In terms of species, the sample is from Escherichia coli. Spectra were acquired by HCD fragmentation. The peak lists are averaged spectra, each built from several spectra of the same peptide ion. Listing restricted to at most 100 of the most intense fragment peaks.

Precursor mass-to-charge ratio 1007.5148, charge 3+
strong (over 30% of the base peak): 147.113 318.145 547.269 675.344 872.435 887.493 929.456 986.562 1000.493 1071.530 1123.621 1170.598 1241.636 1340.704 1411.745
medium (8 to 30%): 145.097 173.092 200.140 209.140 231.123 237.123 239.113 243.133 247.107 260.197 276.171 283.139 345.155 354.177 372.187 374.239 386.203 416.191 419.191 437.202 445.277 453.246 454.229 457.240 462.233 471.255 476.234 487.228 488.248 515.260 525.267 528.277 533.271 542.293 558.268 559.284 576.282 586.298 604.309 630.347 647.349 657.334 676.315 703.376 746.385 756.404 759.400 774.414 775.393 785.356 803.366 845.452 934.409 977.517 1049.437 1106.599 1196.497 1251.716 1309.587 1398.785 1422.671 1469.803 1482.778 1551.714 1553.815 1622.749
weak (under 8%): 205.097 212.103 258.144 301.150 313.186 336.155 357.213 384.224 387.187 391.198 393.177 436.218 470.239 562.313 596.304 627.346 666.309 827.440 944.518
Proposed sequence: ATYTQTHMDFIIEAFKHVKENAANIK
ID confidence: 99%
Competing matches: none found
PTMs: none | Monoisotopic mass: 3019.5226 Da | From protein: Tryptophanase (tnaA, P0A853) | Protein positions: 425-450 | Taxon: Escherichia coli | Order not shown by the fragments: A1-T2, Q5-T6, E20-A22
Annotation: 147.11 = y1, 260.20 = y2, 374.24 = y3, 445.28 = y4, 759.40 = y7, 887.49 = y8, 986.56 = y9, 1123.62 = y10, 562.31 = y10^2+, 1251.72 = y11, 1398.79 = y12, 173.09 = b2, 336.16 = b3, 437.20 = b4, 666.31 = b6, 803.37 = b7, 934.41 = b8, 1049.44 = b9, 1196.50 = b10, 1309.59 = b11, 1422.67 = b12, 1551.71 = b13, 1622.75 = b14, 357.21 = y3-NH3, 1106.60 = y10-NH3, 318.15 = b3-H2O, 419.19 = b4-H2O, 785.36 = b7-H2O, 145.10 = a2, 354.18 = internal KEN-H2O, 372.19 = internal KEN, 393.18 = internal YTQ, 471.26 = internal VKEN